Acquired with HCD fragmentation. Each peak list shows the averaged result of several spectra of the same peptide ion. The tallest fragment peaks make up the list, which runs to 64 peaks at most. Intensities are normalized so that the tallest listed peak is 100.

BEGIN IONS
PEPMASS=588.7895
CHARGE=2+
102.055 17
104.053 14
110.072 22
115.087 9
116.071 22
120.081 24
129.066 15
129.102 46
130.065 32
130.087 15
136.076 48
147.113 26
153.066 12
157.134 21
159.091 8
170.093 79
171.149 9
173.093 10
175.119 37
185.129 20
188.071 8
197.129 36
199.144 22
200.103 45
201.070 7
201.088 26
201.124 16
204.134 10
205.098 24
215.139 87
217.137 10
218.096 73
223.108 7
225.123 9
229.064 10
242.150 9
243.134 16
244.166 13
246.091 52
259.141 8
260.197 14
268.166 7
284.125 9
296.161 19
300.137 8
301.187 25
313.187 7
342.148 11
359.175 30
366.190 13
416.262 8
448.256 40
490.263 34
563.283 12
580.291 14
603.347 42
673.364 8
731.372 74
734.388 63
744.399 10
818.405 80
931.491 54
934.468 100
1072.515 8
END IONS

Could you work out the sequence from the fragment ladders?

The 2+ precursor at m/z 588.7895 corresponds to a neutral mass of 1175.564 Da.

Reading from the C-terminal end, the y series starts at water plus a proton (19.018):
y1 147.113: +128.095 = K
y2 244.166: +97.053 = P
y3 301.187: +57.021 = G
y4 448.256: +147.069 = F
y5 563.283: +115.027 = D
y7 731.372: +168.089 = a mass that would fit A + P
y8 818.405: +87.033 = S
y9 931.491: +113.086 = L/I
Mass difference, last y ion to MH+: 245.08 = a mass that would fit M + N

We read the b series from the N-terminus, starting from a proton (1.007):
b2 246.091: +245.084 = a mass that would fit M + N
b3 359.175: +113.084 = L/I

Reading, N- to C-terminus: (245.084 Da)LS(168.089 Da)DFGPK (unresolved stretches are given as masses). L = Leu or Ile.

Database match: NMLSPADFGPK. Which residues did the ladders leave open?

NM accounts for the 245.084 gap (calc. 245.083).
PA accounts for the 168.089 gap (calc. 168.090).
Its calculated mass is 1175.564 Da, and the precursor gives 1175.564.

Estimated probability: 0.99
Fragment matches:
mz,ion
104.053,immonium M
120.081,immonium F
129.102,y1-H2O
130.087,y1-NH3
147.113,y1
218.096,a2
229.064,b2-NH3
244.166,y2
246.091,b2
284.125,int PAD
301.187,y3
342.148,b3-NH3
359.175,b3
366.190,y7²⁺
448.256,y4
563.283,y5
731.372,y7
818.405,y8
931.491,y9